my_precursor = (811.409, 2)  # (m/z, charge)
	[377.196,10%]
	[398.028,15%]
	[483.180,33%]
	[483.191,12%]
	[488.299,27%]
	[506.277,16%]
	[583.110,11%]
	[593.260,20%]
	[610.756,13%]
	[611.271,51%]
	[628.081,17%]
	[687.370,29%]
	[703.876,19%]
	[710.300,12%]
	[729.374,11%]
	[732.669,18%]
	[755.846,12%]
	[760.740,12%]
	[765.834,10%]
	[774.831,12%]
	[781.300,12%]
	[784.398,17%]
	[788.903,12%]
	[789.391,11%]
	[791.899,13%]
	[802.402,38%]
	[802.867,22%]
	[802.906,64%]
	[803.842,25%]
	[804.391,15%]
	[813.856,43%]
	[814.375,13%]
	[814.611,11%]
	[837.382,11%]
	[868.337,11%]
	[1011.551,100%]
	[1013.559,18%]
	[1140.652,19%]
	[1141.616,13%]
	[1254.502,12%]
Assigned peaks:
| m/z | ion |
|---|---|
| 687.370 | y6 |
| 1011.551 | y9 |
| 506.277 | y9++ |
| 483.180 | b4 |
| 611.271 | b5 |
| 593.260 | b5-H2O |
| 802.402 | parent-H2O++ |
| 802.906 | parent-H2O++ iso1 |
Proposed peptide: ESHEKPQVAEALQR (doubtful, 35%)
Neutral mass: 1620.803 Da

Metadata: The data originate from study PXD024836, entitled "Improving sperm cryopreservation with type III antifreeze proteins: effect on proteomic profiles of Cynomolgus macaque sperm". Sample details: organism: Macaca fascicularis; material: sperm. Enzyme used for proteolysis: trypsin. The mass spectrometer used for acquisition was timsTOF Pro.